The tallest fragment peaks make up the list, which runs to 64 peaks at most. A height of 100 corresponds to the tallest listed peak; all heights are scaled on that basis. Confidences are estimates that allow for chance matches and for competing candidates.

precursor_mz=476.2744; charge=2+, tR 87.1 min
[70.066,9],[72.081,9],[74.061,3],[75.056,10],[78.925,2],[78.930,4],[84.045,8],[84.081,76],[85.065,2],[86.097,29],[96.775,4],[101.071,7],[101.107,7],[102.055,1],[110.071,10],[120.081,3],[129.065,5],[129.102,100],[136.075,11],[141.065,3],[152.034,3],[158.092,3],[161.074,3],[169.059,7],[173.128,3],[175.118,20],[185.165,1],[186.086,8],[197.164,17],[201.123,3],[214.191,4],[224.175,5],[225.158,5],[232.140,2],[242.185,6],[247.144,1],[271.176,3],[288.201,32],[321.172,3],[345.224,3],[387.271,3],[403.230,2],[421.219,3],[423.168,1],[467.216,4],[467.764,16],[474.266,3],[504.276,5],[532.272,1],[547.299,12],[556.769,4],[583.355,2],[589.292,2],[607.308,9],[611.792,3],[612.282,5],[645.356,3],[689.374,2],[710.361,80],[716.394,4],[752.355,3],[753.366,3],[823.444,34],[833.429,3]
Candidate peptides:
1) KIYC[Carbamidomethyl]VLR (near certain)
Monoisotopic mass: 950.5372 Da | Intensity explained: 55% | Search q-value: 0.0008 | Neutral mass: 950.534 Da
Peaks accounted for: 175.118 (y1+); 288.201 (y2+); 387.271 (y3+); 547.299 (y4+); 710.361 (y5+); 823.444 (y6+); 242.185 (b2+); 158.092 (y1-NH3+); 271.176 (y2-NH3+); 224.175 (b2-H2O+); 225.158 (b2-NH3+); 101.107 (a1+); 214.191 (a2+); 467.764 (p-NH3++); 423.168 (internal YC[Carbamidomethyl]V); 72.081 (imm V); 84.081 (imm K-NH3); 86.097 (imm L/I); 136.075 (imm Y)

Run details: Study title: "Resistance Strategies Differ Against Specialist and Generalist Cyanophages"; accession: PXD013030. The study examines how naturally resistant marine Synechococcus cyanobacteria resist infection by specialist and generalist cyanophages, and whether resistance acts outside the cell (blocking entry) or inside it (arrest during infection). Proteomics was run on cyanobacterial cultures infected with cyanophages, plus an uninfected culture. Conditions of this sample: organism: Synechococcus; treatment: cyanophage infection. Digestion: trypsin. For these measurements the instrument was Q Exactive and fragmentation was done by HCD.